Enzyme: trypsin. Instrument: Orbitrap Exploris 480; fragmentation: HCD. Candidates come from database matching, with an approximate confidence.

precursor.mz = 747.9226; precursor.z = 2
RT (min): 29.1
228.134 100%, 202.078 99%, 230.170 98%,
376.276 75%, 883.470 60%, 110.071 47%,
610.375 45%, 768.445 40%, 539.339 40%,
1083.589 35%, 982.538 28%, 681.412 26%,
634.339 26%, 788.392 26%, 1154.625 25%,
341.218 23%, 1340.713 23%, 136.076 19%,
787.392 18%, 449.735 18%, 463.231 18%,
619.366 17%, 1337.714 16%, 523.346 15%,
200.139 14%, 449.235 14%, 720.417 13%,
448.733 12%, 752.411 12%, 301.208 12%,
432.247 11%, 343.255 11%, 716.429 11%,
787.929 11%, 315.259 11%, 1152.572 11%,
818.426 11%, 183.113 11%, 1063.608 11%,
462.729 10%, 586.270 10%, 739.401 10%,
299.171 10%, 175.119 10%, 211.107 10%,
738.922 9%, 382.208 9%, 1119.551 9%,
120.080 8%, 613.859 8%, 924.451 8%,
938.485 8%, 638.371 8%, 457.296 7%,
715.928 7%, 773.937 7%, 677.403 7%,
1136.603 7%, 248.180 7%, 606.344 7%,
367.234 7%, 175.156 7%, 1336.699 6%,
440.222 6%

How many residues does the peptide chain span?
Its length is 12 residues.

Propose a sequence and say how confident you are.
LNIATVDSAAYK[TMT6plex], 99%

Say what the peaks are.
136.076  immonium Y
200.139  a2
211.107  b2-17
228.134  b2
230.170  intact tag
299.171  NIA internal
341.218  b3
376.276  y1
539.339  y2
610.375  y3
681.412  y4
738.922  prec-18^2
739.401  prec-17^2
768.445  y5
883.470  y6
938.485  b10-18
982.538  y7
1083.589  y8
1154.625  y9

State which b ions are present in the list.
b2 and b3.

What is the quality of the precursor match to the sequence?
That is an error of +0.9 ppm, since the calculated m/z is 747.9219.